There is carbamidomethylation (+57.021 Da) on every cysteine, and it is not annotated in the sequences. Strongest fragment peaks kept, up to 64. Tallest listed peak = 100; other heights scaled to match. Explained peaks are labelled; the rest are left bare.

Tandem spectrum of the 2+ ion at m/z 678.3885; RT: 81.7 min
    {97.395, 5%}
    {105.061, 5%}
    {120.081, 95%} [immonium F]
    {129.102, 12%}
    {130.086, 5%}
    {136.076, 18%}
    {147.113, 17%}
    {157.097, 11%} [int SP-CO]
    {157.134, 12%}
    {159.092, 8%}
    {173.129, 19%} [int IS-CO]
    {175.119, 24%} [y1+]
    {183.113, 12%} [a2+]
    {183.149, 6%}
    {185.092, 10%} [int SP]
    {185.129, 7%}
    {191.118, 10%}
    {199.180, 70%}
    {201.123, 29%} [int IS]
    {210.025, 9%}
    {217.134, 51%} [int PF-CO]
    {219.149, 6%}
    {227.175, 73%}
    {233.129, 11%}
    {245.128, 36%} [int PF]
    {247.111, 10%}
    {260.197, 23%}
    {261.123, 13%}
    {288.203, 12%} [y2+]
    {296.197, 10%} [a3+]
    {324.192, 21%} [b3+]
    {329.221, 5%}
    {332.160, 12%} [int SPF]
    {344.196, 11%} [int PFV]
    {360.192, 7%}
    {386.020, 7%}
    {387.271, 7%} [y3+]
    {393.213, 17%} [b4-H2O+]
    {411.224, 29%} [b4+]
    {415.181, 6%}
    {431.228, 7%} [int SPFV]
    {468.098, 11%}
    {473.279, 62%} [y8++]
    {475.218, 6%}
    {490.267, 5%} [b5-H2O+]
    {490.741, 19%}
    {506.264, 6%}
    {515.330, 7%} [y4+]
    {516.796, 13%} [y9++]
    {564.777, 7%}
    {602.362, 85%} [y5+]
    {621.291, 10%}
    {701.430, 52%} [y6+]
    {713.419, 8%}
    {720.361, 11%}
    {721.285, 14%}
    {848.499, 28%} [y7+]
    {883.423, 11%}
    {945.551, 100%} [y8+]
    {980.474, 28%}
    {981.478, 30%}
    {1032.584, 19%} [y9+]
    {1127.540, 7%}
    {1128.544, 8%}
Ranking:
1. (-17.03)-QVISPFVSQVIR - 99%
Modified residues: cyclisation to pyroglutamate on the N-terminus
Elemental formula: C63H102N16O17
Calculated mass: 1354.7609 Da
Share of listed intensity explained: 60%
Bonds covered: 9 of 11
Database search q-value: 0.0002
Protein's organism: Porites lobata
Further peaks fit a co-eluting peptide: LLFPYVDMDIK/2 at m/z 677.36, with y1+ 147.113, b2+ 227.175, y2+ 260.197, y4+ 506.264, y5+ 621.291, y6+ 720.361, y7+ 883.423, y8+ 980.474, y9+ 1127.540

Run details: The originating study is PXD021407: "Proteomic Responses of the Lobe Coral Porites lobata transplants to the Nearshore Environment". This sample is of Porites lobata origin. The sample was digested using trypsin. Measured on Q Exactive (HCD).